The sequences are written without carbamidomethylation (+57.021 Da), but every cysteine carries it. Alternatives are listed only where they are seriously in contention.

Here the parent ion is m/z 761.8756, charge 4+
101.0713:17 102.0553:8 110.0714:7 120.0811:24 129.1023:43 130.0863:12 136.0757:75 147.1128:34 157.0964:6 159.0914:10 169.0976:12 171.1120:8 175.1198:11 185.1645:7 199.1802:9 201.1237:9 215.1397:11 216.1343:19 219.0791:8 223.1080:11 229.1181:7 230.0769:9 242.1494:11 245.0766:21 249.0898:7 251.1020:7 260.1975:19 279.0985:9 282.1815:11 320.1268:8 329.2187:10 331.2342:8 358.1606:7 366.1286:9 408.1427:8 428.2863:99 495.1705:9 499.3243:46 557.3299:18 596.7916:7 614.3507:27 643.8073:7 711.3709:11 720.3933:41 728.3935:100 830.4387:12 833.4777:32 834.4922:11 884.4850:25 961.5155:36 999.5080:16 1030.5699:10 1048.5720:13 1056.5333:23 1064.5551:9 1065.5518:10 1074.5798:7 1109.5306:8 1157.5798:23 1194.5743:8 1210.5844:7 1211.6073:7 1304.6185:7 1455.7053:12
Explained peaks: 728.39 [y7]; 428.29 [b4]; 136.08 [imm(Y)]; 499.32 [y5]; 129.10 [y1-H2O]; 720.39 [b6]; 147.11 [y1]; 833.48 [b7]; 614.35 [y6]; 884.49 [y9]; 1056.53 [y11]; 1157.58 [y12]; 245.08 [DE internal]; 216.13 [b2]; 260.20 [y2]; 557.33 [b5]; 101.07 [imm(Q)]; 999.51 [y10]; 1048.57 [b9]; 1455.71 [b12]; 130.09 [y1-NH3]; 169.10 [AP internal]; 711.37 [y7-NH3]; 223.11 [SY-CO internal]; 282.18 [PAL internal]; 242.15 [LQ internal]; 215.14 [IT internal]; 329.22 [b3]; 495.17 [SYDE internal]; 201.12 [VE-CO internal]; 230.08 [ND internal]; 279.10 [YD internal]; 366.13 [SYD internal]; 331.23 [y3]; 219.08 [AM(+15.99) internal]; 408.14 [YDE internal]; 320.13 [TAM(+15.99) internal]; 102.06 [imm(E)]; 249.09 [M(+15.99)T internal]; 358.16 [DEI internal]; 229.12 [VE internal]; 251.10 [SY internal]; 1304.62 [y13]; 643.81 [y13-H2O(2+)]; 157.10 [GV internal]
Best candidate: SKIVEYLQSYDEITAM(+15.99)TGDGVNDAPALK
Match probability: 99%
PTMs: oxidation on M16; Monoisotopic mass: 3043.4696 Da; Share of listed intensity explained: 82%; Bond coverage: 19 of 27; Taxon: Mus musculus; Order not shown by the fragments: S1-K2, Q8-S9, Y10-E12, I13-A15, G20-V21, A24-P25

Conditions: This one is from Mus musculus. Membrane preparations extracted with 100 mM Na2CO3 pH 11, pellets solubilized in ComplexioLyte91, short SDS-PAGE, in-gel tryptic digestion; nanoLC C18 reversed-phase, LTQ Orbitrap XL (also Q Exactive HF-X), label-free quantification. The sample: genotype: wild type; material: skeletal muscle; extract: integral membrane fraction (carbonate-extracted); time: adult. Proteolysis was carried out with trypsin.